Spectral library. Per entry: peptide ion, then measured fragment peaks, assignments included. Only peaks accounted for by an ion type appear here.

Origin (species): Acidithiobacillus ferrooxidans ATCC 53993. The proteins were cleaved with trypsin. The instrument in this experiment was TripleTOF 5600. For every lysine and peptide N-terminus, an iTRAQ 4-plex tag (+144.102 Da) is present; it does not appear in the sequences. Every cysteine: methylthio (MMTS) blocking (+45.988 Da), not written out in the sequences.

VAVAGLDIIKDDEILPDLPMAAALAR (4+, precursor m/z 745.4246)
(244.1795, 0.171) b1
(315.2181, 0.302) b2
(386.2880, 0.298) a3
(414.2840, 0.463) b3
(430.2701, 0.130) y4
(457.2672, 0.151) y9++
(485.3217, 0.286) b4
(542.3368, 0.262) b5
(555.2924, 0.150) internal PMAAAL
(572.3469, 0.439) y6
(616.3452, 0.151) internal IKDD
(632.3010, 0.166) internal KDDE
(703.3885, 0.509) y7
(770.4537, 0.395) b7
(783.4218, 0.148) y8-NH3
(800.4453, 1.000) y8
(883.5449, 0.107) b8
(913.5190, 0.367) y9
(1028.5522, 0.146) y10
(1125.6084, 0.507) y11
(1498.8547, 0.177) b12
(1627.9215, 0.400) b13
(1740.9847, 0.131) b14
P(correct): 0.99

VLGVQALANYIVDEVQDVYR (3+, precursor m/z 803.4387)
(136.0746, 0.221) imm. Y
(145.1090, 0.070) tag ion
(175.1178, 0.086) y1
(216.1815, 0.054) a1
(244.0931, 0.070) internal QD
(244.1766, 0.098) b1
(245.0753, 0.090) internal DE
(250.1178, 0.069) internal NY-CO
(278.1130, 0.046) internal NY
(321.1516, 0.068) y2-NH3
(326.1342, 0.043) internal VDE-H2O
(338.1800, 0.118) y2
(343.1599, 0.108) internal VQD
(344.1443, 0.132) internal VDE
(349.1528, 0.043) internal ANY
(391.1962, 0.031) internal NYI
(414.2835, 0.432) b3
(437.2503, 0.305) y3
(472.2040, 0.045) internal DEVQ
(513.3514, 0.607) b4
(535.2481, 0.033) y4-NH3
(552.2758, 0.122) y4
(613.4143, 0.067) a5
(641.4111, 0.753) b5
(663.3162, 0.052) y5-NH3
(680.3372, 0.167) y5
(684.4505, 0.041) a6
(695.4275, 0.034) b6-NH3
(712.4485, 1.000) b6
(779.4052, 0.218) y6
(797.5366, 0.033) a7
(825.5325, 0.354) b7
(890.4386, 0.075) y7-H2O
(896.5677, 0.034) b8
(908.4489, 0.344) y7
(982.6182, 0.031) a9
(1006.4611, 0.041) y8-NH3
(1010.6135, 0.251) b9
(1023.4805, 0.496) y8
(1104.5375, 0.036) y9-H2O
(1122.5513, 0.688) y9
(1173.6765, 0.083) b10
(1235.6355, 0.299) y10
(1398.7017, 0.075) y11
(1512.7363, 0.072) y12
(1583.7931, 0.045) y13
P(correct): 0.99

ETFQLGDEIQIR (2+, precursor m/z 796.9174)
(145.1097, 0.242) tag ion
(246.1598, 0.242) a1
(274.1557, 0.356) b1
(375.2071, 0.230) b2
(494.2685, 0.178) a3
(522.2750, 0.199) b3
(529.3427, 0.244) y4
(601.3224, 0.161) y10-NH3++
(622.3303, 0.186) a4
(650.3241, 0.479) b4
(658.3870, 0.477) y5
(763.4236, 0.320) b5
(773.4071, 0.211) y6
(830.4344, 0.700) y7
(943.5106, 0.557) y8
(1064.5205, 0.173) b8
(1071.5759, 0.423) y9
(1218.6377, 0.354) y10
(1319.6899, 0.561) y11
(1592.8325, 1.000) p
P(correct): 0.99